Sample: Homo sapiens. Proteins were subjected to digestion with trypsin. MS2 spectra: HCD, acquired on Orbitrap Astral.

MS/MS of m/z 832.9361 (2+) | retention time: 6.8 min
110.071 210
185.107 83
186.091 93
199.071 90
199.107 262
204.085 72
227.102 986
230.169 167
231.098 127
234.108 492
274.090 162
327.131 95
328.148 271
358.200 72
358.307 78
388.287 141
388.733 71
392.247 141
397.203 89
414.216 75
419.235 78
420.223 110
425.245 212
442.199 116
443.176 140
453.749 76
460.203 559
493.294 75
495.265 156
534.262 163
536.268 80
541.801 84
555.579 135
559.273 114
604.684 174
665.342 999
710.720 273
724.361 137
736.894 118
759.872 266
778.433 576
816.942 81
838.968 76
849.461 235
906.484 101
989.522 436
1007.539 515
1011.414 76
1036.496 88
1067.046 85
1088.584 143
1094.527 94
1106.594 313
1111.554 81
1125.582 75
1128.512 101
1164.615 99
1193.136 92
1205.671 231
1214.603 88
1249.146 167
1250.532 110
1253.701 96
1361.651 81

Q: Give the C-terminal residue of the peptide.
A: Asparagine [N].

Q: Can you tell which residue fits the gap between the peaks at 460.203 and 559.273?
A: The spacing of 99.070 matches valine (V), whose residue mass is 99.068.

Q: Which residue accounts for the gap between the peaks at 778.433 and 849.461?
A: The difference is 71.028, which corresponds to alanine (A), residue mass 71.037.

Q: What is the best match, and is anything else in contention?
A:
- (+304.21)-STGDIAGTVVPETN - confident

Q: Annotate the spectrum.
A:
199.107,internal-PE-CO
227.102,internal-PE
231.098,internal-ET
234.108,y2+
328.148,internal-PET
392.247,b1+
442.199,y4-H2O+
443.176,y4-NH3+
460.203,y4+
493.294,b2+
559.273,y5+
665.342,b4+
778.433,b5+
849.461,b6+
906.484,b7+
989.522,b8-H2O+
1007.539,b8+
1088.584,b9-H2O+
1106.594,b9+
1205.671,b10+

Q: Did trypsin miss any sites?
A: Zero missed sites.

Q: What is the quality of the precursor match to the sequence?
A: Calc. m/z 832.9367, error -0.8 ppm.

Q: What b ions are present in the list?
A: b1, b2, b4, b5, b6, b7, b8, b9 and b10.